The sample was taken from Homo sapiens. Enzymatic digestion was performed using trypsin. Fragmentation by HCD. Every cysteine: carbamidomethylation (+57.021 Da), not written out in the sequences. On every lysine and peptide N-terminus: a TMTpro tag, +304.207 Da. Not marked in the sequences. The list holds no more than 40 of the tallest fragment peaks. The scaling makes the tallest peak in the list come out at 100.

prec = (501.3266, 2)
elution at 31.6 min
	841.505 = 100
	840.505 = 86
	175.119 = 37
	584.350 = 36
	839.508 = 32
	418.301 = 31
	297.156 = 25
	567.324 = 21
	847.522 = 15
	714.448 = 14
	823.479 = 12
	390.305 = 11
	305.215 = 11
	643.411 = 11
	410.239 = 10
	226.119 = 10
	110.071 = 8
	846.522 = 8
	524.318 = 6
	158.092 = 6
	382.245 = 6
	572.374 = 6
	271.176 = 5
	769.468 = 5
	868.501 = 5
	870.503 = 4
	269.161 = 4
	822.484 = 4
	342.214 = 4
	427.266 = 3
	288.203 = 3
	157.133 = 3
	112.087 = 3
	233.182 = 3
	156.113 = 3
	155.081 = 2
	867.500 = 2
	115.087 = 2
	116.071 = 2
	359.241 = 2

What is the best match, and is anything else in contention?
IPGAAIR (secure)

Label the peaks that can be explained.
imm. R-NH3 = 112.087, y1-NH3 = 158.092, y1 = 175.119, int. PGA = 226.119, y2-NH3 = 271.176, y2 = 288.203, int. PGAA = 297.156, cleaved tag = 305.215, y3-NH3 = 342.214, y3 = 359.241, a1 = 390.305, int. PGAAI = 410.239, b1 = 418.301, y6-NH3 = 567.324, b3 = 572.374, y6 = 584.350, b4 = 643.411, b5 = 714.448

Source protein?
Rho GTPase-activating protein 18 (ARHGAP18, Q8N392), residues 366 to 372.

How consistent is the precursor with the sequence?
The theoretical value, m/z 501.3250, yields a relative error of +3.2 ppm.